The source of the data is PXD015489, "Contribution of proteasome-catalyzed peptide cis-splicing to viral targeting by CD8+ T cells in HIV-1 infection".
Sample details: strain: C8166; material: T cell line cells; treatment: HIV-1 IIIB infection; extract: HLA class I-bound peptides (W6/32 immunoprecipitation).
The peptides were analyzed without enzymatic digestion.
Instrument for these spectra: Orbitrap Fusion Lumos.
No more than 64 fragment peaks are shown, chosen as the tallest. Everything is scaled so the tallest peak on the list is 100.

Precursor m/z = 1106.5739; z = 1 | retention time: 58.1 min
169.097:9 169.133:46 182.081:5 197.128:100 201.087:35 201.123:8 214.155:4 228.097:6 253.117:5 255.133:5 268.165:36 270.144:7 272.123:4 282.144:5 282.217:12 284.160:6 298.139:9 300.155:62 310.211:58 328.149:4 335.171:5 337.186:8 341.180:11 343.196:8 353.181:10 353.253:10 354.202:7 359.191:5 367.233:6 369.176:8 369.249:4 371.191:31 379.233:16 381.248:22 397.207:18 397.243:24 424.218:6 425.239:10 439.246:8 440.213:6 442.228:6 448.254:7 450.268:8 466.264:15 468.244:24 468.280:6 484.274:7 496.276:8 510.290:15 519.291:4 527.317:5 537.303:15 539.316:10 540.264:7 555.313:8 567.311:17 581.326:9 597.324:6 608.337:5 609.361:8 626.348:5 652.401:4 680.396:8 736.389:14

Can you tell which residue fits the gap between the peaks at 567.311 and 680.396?
Measured gap 113.085 versus residue mass 113.084: a match to leucine or isoleucine (L/I).

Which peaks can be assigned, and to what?
182.081 y1, 253.117 y2, 540.264 y5, 736.389 y7, 201.087 b2, 300.155 b3, 371.191 b4, 468.244 b5, 567.311 b6, 680.396 b7, 343.196 a4, 539.316 a6, 652.401 a7, 268.165 int(VAP), 310.211 int(PVI), 359.191 int(ISSA), 367.233 int(VAPV), 381.248 int(APVI), 397.207 int(EVAP), 397.243 int(PVIS), 484.274 int(PVISS), 555.313 int(PVISSA)

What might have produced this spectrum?
AEVAPVISSAY
ID confidence: 0.99
Other possibilities: none in contention

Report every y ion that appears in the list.
y1, y2, y5 and y7.